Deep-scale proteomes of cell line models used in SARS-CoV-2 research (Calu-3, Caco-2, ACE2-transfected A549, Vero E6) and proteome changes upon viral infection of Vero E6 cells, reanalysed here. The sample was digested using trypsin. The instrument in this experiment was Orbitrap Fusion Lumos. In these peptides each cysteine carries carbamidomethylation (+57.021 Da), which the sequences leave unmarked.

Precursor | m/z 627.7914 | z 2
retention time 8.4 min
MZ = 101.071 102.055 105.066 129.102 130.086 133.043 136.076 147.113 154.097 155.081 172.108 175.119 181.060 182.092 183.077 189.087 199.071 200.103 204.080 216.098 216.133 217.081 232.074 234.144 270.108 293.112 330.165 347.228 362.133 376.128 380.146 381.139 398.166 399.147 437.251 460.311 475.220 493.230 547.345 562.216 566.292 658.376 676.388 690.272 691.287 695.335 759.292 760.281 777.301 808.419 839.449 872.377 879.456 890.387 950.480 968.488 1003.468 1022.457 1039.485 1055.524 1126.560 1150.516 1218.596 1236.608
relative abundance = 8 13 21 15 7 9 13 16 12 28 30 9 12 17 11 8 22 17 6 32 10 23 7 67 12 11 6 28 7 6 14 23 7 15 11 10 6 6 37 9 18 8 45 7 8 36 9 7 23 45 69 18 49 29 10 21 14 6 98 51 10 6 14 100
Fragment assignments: 175.119 [y1+ +R], 437.251 [y3+ +YV], 566.292 [y4+ +E], 695.335 [y5+ +E], 808.419 [y6+ +L], 879.456 [y7+ +A], 1039.485 [y8+ +C], 216.098 [b2+ +SQ], 376.128 [b3+ +C], 1022.457 [y8-NH3+], 1150.516 [y9-NH3+], 199.071 [b2-NH3+], 101.071 [Q immonium], 102.055 [E immonium], 133.043 [C(cam) immonium], 136.076 [Y immonium]
Ranking:
1) SQCALEEYVR (secure)
Modified residues: only the fixed ones
Precursor error: -2.2 ppm
Share of listed intensity explained: 29%
Precursor neutral mass: 1253.568 Da
Looks chimeric with: QASEYESLISK/2 at m/z 627.81, with 147.113 [y1+], 200.103 [b2+], 234.144 [y2+], 347.228 [y3+], 460.311 [y4+], 547.345 [y5+], 676.388 [y6+], 839.449 [y7+], 968.488 [y8+], 1055.524 [y9+], 1126.560 [y10+]